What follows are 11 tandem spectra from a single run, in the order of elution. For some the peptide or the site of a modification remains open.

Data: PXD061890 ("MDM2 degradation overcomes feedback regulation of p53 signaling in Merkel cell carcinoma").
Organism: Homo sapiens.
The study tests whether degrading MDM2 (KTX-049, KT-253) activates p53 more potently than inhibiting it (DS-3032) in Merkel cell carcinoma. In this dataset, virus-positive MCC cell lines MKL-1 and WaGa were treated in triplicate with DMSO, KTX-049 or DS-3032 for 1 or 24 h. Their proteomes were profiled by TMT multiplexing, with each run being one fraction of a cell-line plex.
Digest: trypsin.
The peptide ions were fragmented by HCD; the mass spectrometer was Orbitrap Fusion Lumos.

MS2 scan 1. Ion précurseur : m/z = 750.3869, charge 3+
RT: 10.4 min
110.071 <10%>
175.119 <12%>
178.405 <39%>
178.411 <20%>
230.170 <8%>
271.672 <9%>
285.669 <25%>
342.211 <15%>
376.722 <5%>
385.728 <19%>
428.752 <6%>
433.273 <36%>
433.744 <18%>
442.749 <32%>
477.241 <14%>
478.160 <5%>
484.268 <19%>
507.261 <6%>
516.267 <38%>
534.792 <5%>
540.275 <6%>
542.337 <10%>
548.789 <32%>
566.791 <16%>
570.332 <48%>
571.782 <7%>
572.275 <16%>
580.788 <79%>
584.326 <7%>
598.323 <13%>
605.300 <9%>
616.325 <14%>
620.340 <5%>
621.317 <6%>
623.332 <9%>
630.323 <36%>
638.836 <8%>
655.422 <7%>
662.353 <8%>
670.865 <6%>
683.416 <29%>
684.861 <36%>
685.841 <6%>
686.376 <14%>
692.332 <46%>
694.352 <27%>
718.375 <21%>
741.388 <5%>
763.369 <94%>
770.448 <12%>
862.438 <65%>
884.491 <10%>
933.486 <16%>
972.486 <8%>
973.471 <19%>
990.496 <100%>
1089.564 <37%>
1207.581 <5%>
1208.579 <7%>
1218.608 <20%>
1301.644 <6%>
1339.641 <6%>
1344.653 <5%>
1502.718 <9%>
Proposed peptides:
  [+304.2071]-QHLSNM[+15.9949]EVQVASQSSQR [0.90]
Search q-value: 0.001
Neutral mass: 2248.139 Da
Order not shown by the fragments: S14-Q16
Peak identities: [(175.12, "y1"), (477.24, "y4"), (605.30, "y5"), (692.33, "y6"), (763.37, "y7"), (862.44, "y8"), (990.50, "y9"), (1089.56, "y10"), (1218.61, "y11"), (433.27, "b1"), (570.33, "b2"), (285.67, "b2 2+"), (683.42, "b3"), (342.21, "b3 2+"), (770.45, "b4"), (385.73, "b4 2+"), (884.49, "b5"), (442.75, "b5 2+"), (516.27, "b6 2+"), (580.79, "b7 2+"), (630.32, "b8 2+"), (694.35, "b9 2+"), (972.49, "y9-H2O"), (973.47, "y9-NH3"), (1301.64, "y12-CH4SO"), (1502.72, "y14-CH4SO"), (376.72, "b4-H2O 2+"), (433.74, "b5-H2O 2+"), (507.26, "b6-H2O 2+"), (571.78, "b7-H2O 2+"), (572.28, "b7-NH3 2+"), (621.32, "b8-H2O 2+"), (685.84, "b9-NH3 2+"), (542.34, "a2"), (655.42, "a3"), (478.16, "int. SNM[+15.9949]E"), (110.07, "imm(H)")]

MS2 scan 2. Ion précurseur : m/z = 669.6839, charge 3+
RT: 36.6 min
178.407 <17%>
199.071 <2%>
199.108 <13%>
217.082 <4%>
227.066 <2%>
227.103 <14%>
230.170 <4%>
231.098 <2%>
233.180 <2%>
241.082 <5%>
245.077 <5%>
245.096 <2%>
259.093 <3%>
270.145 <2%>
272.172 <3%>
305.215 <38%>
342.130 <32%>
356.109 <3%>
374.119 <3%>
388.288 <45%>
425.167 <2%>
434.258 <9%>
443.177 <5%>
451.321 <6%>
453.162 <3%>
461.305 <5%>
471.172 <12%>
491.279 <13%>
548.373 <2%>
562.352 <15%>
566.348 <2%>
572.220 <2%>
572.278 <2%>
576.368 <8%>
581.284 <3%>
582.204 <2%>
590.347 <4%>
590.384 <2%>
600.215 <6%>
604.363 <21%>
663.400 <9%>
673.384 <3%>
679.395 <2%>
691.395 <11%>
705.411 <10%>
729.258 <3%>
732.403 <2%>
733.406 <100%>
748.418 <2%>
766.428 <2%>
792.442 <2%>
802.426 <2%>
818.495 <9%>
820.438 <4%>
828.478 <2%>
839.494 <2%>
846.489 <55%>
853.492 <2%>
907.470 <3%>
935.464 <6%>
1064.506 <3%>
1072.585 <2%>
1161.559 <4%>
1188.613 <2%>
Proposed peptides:
  [+304.2071]-EGLELPEDEEE[-18.0106]K[+304.2071] [0.85]
  [+304.2071]-EGLELPEDEE[-18.0106]EK[+304.2071] [0.05]
Same sequence; the site is what is uncertain.
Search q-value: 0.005
Neutral mass: 2006.030 Da
Order not shown by the fragments: none
Peak identities for the leading candidate: [(451.32, "y1"), (562.35, "y2"), (691.40, "y3"), (820.44, "y4"), (935.46, "y5"), (1064.51, "y6"), (1161.56, "y7"), (581.28, "y7 2+"), (434.26, "b1"), (491.28, "b2"), (604.36, "b3"), (733.41, "b4"), (846.49, "b5"), (1072.59, "b7"), (673.38, "y3-H2O"), (802.43, "y4-H2O"), (572.28, "y7-H2O 2+"), (828.48, "b5-H2O"), (576.37, "a3"), (705.41, "a4"), (818.50, "a5"), (199.11, "int. PE-CO"), (217.08, "int. ED-CO"), (227.07, "int. ED-H2O"), (227.10, "int. PE"), (231.10, "int. EE-CO"), (241.08, "int. EE[-18.0106]"), (245.08, "int. ED"), (259.09, "int. EE"), (342.13, "int. PED"), (356.11, "int. EDE-H2O"), (374.12, "int. EDE"), (471.17, "int. PEDE"), (600.22, "int. PEDEE"), (305.22, "cleaved tag")]

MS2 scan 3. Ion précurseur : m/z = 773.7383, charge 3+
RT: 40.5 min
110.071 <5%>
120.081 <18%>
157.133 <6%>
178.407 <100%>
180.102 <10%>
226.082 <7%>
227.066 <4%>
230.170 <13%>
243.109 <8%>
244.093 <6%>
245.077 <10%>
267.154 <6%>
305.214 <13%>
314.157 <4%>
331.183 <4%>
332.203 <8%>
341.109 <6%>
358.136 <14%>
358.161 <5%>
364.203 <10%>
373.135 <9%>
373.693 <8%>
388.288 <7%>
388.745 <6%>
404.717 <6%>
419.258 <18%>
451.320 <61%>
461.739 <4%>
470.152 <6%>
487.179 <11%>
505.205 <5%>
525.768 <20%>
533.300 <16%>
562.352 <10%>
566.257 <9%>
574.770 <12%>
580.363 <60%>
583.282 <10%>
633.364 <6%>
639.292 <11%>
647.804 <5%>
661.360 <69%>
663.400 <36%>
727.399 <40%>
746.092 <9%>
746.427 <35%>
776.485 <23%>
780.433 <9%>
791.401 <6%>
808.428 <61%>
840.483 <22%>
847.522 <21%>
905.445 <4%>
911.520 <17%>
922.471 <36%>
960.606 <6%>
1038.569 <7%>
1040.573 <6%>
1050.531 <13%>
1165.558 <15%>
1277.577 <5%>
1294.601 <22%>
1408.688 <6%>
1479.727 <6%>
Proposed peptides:
  [+304.2071]-NNQFNQDELALM[+15.9949]EK[+304.2071] isolated at M+1 [0.99]
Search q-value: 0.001
Neutral mass: 2318.193 Da (M+1 peak)
Order not shown by the fragments: none
Peak identities: [(451.32, "y1"), (580.36, "y2"), (727.40, "y3"), (364.20, "y3 2+"), (840.48, "y4"), (911.52, "y5"), (419.26, "b1"), (533.30, "b2"), (661.36, "b3"), (808.43, "b4"), (922.47, "b5"), (1050.53, "b6"), (1165.56, "b7"), (1294.60, "b8"), (562.35, "y2-H2O"), (663.40, "y3-CH4SO"), (332.20, "y3-CH4SO 2+"), (776.49, "y4-CH4SO"), (847.52, "y5-CH4SO"), (960.61, "y6-CH4SO"), (791.40, "b4-NH3"), (905.45, "b5-NH3"), (1277.58, "b8-NH3"), (633.36, "a3"), (780.43, "a4"), (227.07, "int. DE-H2O"), (243.11, "int. NQ"), (244.09, "int. QD"), (245.08, "int. DE"), (358.14, "int. NQD"), (358.16, "int. DEL"), (373.14, "int. QDE"), (487.18, "int. NQDE"), (505.21, "int. FNQD"), (120.08, "imm(F)"), (305.21, "cleaved tag")]

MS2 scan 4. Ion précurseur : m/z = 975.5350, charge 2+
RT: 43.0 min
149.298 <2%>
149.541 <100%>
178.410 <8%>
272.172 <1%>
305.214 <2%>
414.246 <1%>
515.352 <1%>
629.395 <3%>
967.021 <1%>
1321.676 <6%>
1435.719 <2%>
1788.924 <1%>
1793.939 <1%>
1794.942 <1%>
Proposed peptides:
  [+304.2071]-PLNPSAYSSTTLPAAR [0.60]
  anything else [0.40]
Neutral mass: 1949.055 Da
Peak identities: [(414.25, "y4"), (1321.68, "y13"), (1435.72, "y14"), (515.35, "b2"), (629.40, "b3"), (967.02, "precursor-NH3 2+"), (305.21, "cleaved tag")]

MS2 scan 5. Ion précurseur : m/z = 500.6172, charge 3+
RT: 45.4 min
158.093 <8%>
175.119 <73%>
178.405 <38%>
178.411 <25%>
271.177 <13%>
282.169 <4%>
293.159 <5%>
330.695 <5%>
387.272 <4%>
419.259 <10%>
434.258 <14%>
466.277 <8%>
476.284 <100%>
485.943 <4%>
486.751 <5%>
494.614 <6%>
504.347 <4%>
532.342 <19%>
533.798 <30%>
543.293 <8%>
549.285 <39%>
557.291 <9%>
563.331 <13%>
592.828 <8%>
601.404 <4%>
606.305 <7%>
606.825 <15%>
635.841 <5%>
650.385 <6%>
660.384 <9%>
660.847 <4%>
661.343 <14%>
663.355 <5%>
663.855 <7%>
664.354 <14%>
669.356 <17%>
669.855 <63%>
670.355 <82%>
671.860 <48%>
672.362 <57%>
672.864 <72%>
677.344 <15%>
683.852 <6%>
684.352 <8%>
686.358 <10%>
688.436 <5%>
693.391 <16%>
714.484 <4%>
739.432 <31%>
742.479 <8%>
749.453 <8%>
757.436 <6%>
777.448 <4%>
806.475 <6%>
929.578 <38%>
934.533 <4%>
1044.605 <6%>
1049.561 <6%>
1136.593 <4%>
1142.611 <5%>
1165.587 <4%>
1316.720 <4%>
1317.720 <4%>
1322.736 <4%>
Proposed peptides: unidentified
Neutral mass: 1498.830 Da

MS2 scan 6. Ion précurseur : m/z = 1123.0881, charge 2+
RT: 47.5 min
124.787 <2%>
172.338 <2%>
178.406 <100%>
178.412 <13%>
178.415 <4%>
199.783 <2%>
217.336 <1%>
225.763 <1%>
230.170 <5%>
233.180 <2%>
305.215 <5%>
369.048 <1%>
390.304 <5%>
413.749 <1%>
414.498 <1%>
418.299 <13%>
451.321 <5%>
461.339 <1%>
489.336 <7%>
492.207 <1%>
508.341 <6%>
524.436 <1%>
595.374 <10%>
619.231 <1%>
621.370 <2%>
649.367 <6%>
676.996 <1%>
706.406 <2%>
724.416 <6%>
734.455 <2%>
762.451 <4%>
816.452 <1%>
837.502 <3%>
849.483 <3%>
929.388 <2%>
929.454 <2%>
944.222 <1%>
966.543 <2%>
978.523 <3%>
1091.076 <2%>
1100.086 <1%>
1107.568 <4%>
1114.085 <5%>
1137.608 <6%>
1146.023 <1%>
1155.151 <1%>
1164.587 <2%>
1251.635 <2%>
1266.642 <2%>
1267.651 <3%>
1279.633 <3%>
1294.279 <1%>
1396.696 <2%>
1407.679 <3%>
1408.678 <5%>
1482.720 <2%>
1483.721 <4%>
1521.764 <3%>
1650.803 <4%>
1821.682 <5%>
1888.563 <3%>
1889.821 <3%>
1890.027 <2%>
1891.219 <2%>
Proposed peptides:
  [+304.2071]-LAC[+57.0215]LSEEGNEIESGK[+304.2071] isolated at M+1 [0.99]
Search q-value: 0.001
Neutral mass: 2244.162 Da (M+1 peak)
Order not shown by the fragments: none
Peak identities: [(451.32, "y1"), (508.34, "y2"), (595.37, "y3"), (724.42, "y4"), (837.50, "y5"), (966.54, "y6"), (1137.61, "y8"), (1266.64, "y9"), (1482.72, "y11"), (418.30, "b1"), (489.34, "b2"), (649.37, "b3"), (762.45, "b4"), (849.48, "b5"), (978.52, "b6"), (1107.57, "b7"), (1164.59, "b8"), (1407.68, "b10"), (706.41, "y4-H2O"), (390.30, "a1"), (461.34, "a2"), (621.37, "a3"), (734.46, "a4"), (305.22, "cleaved tag"), (1267.65, "y9 13C"), (1408.68, "b10 13C"), (1483.72, "y11 13C")]

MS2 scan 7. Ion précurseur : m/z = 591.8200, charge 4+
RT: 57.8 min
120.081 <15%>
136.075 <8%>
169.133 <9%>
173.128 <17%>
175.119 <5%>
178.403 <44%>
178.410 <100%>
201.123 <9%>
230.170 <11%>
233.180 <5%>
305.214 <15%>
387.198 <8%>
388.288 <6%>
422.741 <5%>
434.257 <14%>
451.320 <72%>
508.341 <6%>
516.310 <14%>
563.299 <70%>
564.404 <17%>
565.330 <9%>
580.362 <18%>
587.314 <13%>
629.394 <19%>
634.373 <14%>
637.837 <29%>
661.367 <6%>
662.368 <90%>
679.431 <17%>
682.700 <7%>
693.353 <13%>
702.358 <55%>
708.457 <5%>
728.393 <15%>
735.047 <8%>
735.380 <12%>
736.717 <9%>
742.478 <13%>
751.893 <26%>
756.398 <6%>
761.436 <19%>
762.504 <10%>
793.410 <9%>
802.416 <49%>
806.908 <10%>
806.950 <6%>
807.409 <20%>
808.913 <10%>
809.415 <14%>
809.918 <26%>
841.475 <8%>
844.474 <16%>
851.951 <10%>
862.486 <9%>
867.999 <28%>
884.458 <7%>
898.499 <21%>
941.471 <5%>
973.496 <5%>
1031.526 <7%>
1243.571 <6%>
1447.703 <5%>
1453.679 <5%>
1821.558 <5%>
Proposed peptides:
  [+304.2071]-EEVVTVETWQEGSLK[+304.2071] plus a sodium ion in place of a proton (+21.982 Da), site not determined [0.90]
Neutral mass: 2363.251 Da
Peak identities: [(451.32, "y1"), (564.40, "y2"), (708.46, "y4"), (587.31, "y7 2+"), (637.84, "y8 2+"), (702.36, "y9 2+"), (751.89, "y10 2+"), (802.42, "y11 2+"), (851.95, "y12 2+"), (434.26, "b1"), (563.30, "b2"), (662.37, "b3"), (761.44, "b4"), (862.49, "b5"), (841.48, "y5-H2O"), (693.35, "y9-H2O 2+"), (793.41, "y11-H2O 2+"), (844.47, "b5-H2O"), (634.37, "a3"), (173.13, "int. VT-CO"), (201.12, "int. VT"), (305.21, "cleaved tag")]

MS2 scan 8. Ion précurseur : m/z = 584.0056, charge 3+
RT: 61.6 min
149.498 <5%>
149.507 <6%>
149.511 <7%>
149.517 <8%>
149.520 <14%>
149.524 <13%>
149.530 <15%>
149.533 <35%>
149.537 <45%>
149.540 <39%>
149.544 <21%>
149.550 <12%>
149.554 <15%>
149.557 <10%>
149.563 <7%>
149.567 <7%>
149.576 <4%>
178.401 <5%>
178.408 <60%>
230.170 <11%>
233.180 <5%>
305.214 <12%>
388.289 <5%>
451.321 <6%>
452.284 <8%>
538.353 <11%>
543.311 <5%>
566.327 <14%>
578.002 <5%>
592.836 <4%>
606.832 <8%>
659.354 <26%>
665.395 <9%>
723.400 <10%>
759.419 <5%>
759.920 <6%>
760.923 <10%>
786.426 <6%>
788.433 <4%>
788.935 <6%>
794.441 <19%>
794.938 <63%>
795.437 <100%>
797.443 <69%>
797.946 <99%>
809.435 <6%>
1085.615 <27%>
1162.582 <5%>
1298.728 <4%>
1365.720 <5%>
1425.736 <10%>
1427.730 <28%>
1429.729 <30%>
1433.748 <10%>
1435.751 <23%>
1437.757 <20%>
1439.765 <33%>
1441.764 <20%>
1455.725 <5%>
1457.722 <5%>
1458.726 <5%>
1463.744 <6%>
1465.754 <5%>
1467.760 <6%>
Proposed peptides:
  [+304.2071]-FNVPVSLESK[+304.2071] plus a sodium ion in place of a proton (+21.982 Da), site not determined [0.40]
  anything else [0.60]
Neutral mass: 1748.995 Da
Peak identities: [(451.32, "y1"), (538.35, "y2"), (1085.62, "y7"), (543.31, "y7 2+"), (1298.73, "y9"), (452.28, "b1"), (566.33, "b2"), (665.40, "b3"), (578.00, "precursor-H2O 3+"), (305.21, "cleaved tag")]

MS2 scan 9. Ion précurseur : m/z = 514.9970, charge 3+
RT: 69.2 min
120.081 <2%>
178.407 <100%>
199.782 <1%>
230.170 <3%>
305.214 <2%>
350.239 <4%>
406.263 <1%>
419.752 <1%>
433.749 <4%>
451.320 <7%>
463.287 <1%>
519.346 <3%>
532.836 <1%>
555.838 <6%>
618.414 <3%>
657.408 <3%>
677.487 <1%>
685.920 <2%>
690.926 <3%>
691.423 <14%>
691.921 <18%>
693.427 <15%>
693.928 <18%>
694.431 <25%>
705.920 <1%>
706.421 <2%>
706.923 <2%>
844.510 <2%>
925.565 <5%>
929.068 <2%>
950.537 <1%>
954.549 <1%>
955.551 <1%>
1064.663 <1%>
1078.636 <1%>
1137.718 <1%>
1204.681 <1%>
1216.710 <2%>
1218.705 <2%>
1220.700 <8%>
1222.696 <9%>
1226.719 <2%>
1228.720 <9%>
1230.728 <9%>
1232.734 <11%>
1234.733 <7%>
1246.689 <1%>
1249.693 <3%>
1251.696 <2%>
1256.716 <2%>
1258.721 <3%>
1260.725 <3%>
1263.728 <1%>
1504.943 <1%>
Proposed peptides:
  [+304.2071]-TLVPELIK[+304.2071] and a sodium ion in place of a proton (+21.982 Da), position not fixed by the fragments [0.40]
  anything else [0.60]
Neutral mass: 1541.969 Da
Peak identities: [(451.32, "y1"), (677.49, "y3"), (925.57, "y5"), (463.29, "y5 2+"), (1137.72, "y7"), (406.26, "b1"), (519.35, "b2"), (618.41, "b3"), (305.21, "cleaved tag")]

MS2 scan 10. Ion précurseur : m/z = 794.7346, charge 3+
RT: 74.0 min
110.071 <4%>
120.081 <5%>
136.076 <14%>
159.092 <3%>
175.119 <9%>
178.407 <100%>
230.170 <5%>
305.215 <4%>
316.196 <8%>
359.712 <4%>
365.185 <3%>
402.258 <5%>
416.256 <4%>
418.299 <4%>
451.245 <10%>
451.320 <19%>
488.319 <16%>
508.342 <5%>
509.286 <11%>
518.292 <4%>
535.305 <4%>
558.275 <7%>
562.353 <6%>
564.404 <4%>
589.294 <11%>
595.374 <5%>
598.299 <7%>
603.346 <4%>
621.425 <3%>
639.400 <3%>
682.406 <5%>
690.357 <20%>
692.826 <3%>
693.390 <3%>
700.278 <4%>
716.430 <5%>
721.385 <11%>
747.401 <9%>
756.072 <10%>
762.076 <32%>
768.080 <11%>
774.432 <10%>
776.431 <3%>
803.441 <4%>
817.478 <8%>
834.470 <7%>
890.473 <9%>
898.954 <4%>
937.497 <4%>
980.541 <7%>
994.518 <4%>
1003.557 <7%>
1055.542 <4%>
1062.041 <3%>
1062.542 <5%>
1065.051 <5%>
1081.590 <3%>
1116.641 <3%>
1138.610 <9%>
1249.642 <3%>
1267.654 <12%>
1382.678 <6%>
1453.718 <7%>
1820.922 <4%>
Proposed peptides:
  [+304.2071]-RTS[+79.9663]SIADEGTYTLDSILR [0.90]
  [+304.2071]-RT[+79.9663]SSIADEGTYTLDSILR [0.10]
Same sequence; the site is what is uncertain.
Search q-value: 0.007
Neutral mass: 2381.182 Da
Order not shown by the fragments: R1-S3, S4-I5, S15-L17
Peak identities for the leading candidate: [(175.12, "y1"), (488.32, "y4"), (603.35, "y5"), (716.43, "y6"), (817.48, "y7"), (980.54, "y8"), (1081.59, "y9"), (1138.61, "y10"), (1267.65, "y11"), (1382.68, "y12"), (1453.72, "y13"), (365.19, "b3 2+"), (558.28, "b7 2+"), (1249.64, "y11-H2O"), (316.20, "b3-H3PO4 2+"), (359.71, "b4-H3PO4 2+"), (416.26, "b5-H3PO4 2+"), (509.29, "b7-H3PO4 2+"), (692.83, "b10-H2O 2+"), (898.95, "b14-H3PO4 2+"), (762.08, "precursor-H3PO4 3+"), (136.08, "imm(Y)"), (305.22, "cleaved tag")]

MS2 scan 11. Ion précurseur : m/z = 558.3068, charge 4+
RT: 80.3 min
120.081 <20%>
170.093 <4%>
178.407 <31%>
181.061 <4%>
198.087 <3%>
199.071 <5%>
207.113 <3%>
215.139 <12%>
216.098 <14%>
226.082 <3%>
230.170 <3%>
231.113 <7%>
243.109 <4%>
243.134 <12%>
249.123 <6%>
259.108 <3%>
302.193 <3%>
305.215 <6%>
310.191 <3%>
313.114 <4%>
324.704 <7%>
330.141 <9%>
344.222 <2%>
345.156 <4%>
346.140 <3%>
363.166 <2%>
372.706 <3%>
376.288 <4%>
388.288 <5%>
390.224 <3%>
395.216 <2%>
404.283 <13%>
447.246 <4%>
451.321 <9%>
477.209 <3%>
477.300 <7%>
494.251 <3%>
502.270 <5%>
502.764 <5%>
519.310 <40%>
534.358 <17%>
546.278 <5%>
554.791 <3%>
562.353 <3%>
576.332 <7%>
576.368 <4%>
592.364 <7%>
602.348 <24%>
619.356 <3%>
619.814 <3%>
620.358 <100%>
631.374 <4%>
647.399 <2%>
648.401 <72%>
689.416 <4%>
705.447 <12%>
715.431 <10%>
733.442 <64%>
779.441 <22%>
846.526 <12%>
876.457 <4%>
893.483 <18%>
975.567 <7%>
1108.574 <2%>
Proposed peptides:
  [+304.2071]-VDTILEFSQNMNT[-18.0106]K[+304.2071] [0.90]
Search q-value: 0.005
Neutral mass: 2229.198 Da
Order not shown by the fragments: S8-Q9
Peak identities: [(451.32, "y1"), (534.36, "y2"), (648.40, "y3"), (324.70, "y3 2+"), (779.44, "y4"), (390.22, "y4 2+"), (893.48, "y5"), (447.25, "y5 2+"), (1108.57, "y7"), (554.79, "y7 2+"), (404.28, "b1"), (519.31, "b2"), (620.36, "b3"), (733.44, "b4"), (846.53, "b5"), (975.57, "b6"), (631.37, "y3-NH3"), (876.46, "y5-NH3"), (502.27, "y6-H2O 2+"), (502.76, "y6-NH3 2+"), (546.28, "y7-NH3 2+"), (619.81, "y8-NH3 2+"), (602.35, "b3-H2O"), (715.43, "b4-H2O"), (376.29, "a1"), (592.36, "a3"), (705.45, "a4"), (170.09, "int. NT[-18.0106]-CO"), (198.09, "int. NT[-18.0106]"), (215.14, "int. TI"), (216.10, "int. SQ"), (243.11, "int. QN"), (243.13, "int. LE"), (330.14, "int. SQN"), (345.16, "int. FSQ-H2O"), (363.17, "int. FSQ"), (477.21, "int. FSQN"), (120.08, "imm(F)"), (305.22, "cleaved tag")]